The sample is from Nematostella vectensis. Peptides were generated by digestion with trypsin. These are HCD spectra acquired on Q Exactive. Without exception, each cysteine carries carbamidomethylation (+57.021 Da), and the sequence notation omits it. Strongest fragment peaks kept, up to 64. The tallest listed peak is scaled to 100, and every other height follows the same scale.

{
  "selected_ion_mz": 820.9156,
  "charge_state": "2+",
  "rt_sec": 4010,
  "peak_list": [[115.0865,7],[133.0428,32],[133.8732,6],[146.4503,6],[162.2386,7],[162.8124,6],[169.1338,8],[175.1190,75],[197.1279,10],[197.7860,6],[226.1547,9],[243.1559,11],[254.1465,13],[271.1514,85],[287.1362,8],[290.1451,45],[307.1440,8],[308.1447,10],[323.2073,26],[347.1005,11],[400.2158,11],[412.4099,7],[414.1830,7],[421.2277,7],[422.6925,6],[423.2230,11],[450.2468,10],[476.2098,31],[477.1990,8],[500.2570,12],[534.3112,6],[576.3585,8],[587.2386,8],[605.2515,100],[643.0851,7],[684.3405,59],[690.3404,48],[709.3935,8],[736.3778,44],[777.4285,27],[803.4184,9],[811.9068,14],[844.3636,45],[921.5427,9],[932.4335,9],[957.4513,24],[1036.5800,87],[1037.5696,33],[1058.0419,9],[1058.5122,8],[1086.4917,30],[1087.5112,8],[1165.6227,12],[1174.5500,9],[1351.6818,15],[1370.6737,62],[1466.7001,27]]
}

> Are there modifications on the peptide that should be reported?
No modification to report.

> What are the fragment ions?
169.13 = int. PV-CO | 175.12 = y1 | 197.13 = int. PV | 243.16 = a3 | 271.15 = b3 | 290.15 = y2 | 450.25 = b5-NH3 | 476.21 = y4 | 587.24 = y5-H2O | 605.25 = y5 | 709.39 = b7 | 811.91 = prec-H2O 2+ | 921.54 = b9 | 932.43 = y8 | 1036.58 = b10 | 1165.62 = b11 | 1174.55 = y10 | 1351.68 = b13 | 1370.67 = y12 | 1466.70 = b14

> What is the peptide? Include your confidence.
  GGRPVIEVIDEGEDR (confidence 0.99)

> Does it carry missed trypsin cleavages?
No, none.

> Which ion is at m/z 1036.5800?
That's b10 at m/z 1036.5800, in other words the first 10 residues (GGRPVIEVID), charge 1+.

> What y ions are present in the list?
y1, y2, y4, y5, y8, y10 and y12.